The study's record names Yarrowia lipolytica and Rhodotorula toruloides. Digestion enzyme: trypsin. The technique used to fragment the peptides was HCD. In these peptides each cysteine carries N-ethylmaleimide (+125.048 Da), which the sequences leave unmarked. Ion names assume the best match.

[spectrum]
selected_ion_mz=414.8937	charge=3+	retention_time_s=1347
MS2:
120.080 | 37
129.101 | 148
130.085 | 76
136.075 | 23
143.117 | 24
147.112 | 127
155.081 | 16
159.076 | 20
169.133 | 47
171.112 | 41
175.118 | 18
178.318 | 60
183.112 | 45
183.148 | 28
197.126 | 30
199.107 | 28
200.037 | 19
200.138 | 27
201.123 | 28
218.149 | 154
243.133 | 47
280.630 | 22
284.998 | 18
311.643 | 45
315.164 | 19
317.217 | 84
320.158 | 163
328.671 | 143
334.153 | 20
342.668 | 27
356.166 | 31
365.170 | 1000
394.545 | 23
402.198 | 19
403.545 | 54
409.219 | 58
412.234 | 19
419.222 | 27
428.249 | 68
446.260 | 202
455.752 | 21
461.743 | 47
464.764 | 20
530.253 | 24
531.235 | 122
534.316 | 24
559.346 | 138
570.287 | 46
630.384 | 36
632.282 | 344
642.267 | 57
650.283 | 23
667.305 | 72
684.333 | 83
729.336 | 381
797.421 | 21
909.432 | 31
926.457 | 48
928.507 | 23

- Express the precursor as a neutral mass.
  Evaluating 3 × (m/z − 1.00728) gives 1241.659 Da.

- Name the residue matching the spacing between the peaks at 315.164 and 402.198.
  With a residue mass of 87.032, serine (S) matches the gap of 87.034.

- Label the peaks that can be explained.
  y1-H2O+ at 129.101; y1-NH3+ at 130.085; y1+ at 147.112; y2-H2O+ at 200.138; y2-NH3+ at 201.123; y2+ at 218.149; b3+ at 315.164; y3+ at 317.217; b7-NH3++ at 334.153; b7++ at 342.668; b4+ at 402.198; precursor-NH3+++ at 409.219; y8-H2O++ at 412.234; y4-H2O+ at 428.249; y4+ at 446.260; y9-H2O++ at 455.752; y9++ at 464.764; b5+ at 530.253; y5+ at 559.346; y6+ at 630.384; b7-NH3+ at 667.305; b7+ at 684.333; b8+ at 797.421; b9-NH3+ at 909.432; b9+ at 926.457; y9+ at 928.507

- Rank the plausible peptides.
  KGESQT[Dehydrated]AIEVAK, 0.90

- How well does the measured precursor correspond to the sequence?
  -1.8 ppm, based on a calculated m/z of 414.8945.